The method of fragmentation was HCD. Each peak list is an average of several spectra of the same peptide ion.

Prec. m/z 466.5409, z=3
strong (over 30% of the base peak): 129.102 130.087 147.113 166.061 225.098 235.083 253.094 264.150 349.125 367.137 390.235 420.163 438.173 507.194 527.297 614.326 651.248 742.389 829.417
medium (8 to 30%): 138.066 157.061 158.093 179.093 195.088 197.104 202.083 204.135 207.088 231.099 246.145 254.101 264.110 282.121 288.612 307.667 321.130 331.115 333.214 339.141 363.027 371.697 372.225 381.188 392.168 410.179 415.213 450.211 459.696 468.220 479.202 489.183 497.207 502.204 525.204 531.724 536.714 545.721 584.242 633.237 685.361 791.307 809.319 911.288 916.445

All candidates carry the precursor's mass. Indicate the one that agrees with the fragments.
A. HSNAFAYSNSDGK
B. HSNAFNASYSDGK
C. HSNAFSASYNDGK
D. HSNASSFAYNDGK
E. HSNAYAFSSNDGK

HSNASSFAYNDGK (D). b and y ions with a match: 5 for A, 5 for B, 5 for C, 7 for D and 5 for E.

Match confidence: 99%
Peak assignments: 130.087 y1-NH3, 129.102 y1-H2O, 147.113 y1, 225.098 b2, 410.179 b4, 497.207 b5, 479.202 b5-H2O, 392.168 b4-H2O, 584.242 b6, 207.088 b2-H2O, 204.135 y2, 339.141 b3, 321.130 b3-H2O, 197.104 a2